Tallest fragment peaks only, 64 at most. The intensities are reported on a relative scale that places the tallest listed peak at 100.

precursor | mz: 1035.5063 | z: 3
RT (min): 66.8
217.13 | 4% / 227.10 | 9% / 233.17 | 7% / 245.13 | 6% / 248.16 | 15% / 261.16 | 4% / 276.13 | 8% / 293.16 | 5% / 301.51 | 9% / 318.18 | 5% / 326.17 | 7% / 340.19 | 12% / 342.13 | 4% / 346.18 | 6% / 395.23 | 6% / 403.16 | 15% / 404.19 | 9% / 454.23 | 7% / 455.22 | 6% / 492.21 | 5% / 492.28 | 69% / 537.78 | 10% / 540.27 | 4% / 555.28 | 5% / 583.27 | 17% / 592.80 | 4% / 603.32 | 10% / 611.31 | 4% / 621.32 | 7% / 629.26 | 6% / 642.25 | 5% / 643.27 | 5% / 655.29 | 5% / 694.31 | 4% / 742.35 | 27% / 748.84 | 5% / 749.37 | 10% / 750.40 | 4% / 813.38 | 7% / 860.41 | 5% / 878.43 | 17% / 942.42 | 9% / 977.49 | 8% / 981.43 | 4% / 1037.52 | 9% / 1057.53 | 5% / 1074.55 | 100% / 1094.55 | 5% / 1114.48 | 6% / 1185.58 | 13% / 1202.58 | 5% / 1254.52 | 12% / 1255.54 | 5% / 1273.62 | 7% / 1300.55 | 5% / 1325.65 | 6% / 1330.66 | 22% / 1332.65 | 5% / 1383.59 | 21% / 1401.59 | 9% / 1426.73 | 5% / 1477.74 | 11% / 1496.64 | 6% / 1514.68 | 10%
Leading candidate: MGVDPEIAEN(+0.98)GWTLLFGAQPVEQEPFTK
Assignment confidence: 0.95
Precursor error: +3.9 ppm
Matched intensity: 80%
Backbone bonds with an ion: 20 of 27
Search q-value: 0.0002
Labelled peaks: int(PF-CO) at 217.13, int(PE) at 227.10, int(LF-CO) at 233.17, int(PF) at 245.13, y2 at 248.16, int(LF) at 261.16, int(FGA) at 276.13, int(LFG) at 318.18, int(PVE) at 326.17, int(PEI) at 340.19, int(PFT) at 346.18, y3 at 395.23, b4 at 403.16, int(QPVE) at 454.23, y4 at 492.28, y9^2 at 537.78, int(PEIAE) at 540.27, int(PVEQE) at 583.27, y10-H2O^2 at 592.80, y5-H2O at 603.32, y5 at 621.32, b6 at 629.26, int(PEIAEN(+0.98)) at 655.29, b7 at 742.35, y6 at 749.37, b8 at 813.38, y7-H2O at 860.41, y7 at 878.43, b9 at 942.42, y8 at 977.49, y9-NH3 at 1057.53, y9 at 1074.55, b11 at 1114.48, y10-NH3 at 1185.58, y11 at 1273.62, b12 at 1300.55, y12 at 1330.66, b13-H2O at 1383.59, b13 at 1401.59, y13 at 1477.74, b14 at 1514.68

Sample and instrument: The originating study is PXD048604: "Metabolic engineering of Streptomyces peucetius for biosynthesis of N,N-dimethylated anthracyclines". The sample material stems from Streptomyces peucetius subsp. caesius. Proteolysis was carried out with trypsin. The mass spectrometer used was Q Exactive HF, with HCD as the fragmentation method.